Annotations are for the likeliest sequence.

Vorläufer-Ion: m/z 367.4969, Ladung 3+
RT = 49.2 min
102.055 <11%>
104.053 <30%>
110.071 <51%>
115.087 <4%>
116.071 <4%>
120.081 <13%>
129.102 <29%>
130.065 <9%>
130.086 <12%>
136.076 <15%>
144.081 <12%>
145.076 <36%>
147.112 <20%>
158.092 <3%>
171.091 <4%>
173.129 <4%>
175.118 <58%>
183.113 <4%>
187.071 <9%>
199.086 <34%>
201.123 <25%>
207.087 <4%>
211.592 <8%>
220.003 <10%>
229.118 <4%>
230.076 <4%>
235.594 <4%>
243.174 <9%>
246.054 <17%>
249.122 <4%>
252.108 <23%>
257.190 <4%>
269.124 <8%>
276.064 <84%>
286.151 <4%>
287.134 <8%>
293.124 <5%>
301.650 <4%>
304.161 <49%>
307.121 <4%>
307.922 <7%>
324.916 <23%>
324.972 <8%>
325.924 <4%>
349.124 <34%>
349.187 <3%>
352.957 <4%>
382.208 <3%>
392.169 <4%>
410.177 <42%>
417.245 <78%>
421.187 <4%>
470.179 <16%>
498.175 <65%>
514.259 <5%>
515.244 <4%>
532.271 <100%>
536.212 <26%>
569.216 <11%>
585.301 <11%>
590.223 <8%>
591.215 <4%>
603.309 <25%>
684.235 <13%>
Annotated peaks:
102.06 Imm-E
104.05 Imm-M
110.07 Imm-H
158.09 y1-NH3+
175.12 y1+
187.07 AD internal
201.12 DL-CO internal
229.12 DL internal
230.08 ND internal
252.11 b2+
286.15 y2-H2O+
287.13 y2-NH3+
304.16 y2+
349.12 b3-H2O+
417.25 y3+
470.18 a4+
498.18 b4+
514.26 y4-H2O+
515.24 y4-NH3+
532.27 y4+
569.22 b5+
585.30 y5-H2O+
603.31 y5+
684.24 b6+
Proposed peptide: HNDMADLER
Confidence in the match: 0.99
Calculated mass: 1099.4717 Da
Precursor mass error: -2.5 ppm
Backbone bonds with an ion: 6 of 8
Protein: Serine palmitoyltransferase 1 (SPTLC1, O15269)
Position in protein: 211-219
Species: Homo sapiens
Residues whose order the peaks leave open: H1-N2, D3-M4

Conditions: Species of origin: Homo sapiens. Sample details: material: colorectal tissue, microdissected cells (FFPE); clinical group: normal mucosa. Protease: trypsin. Fragment ions were generated by HCD.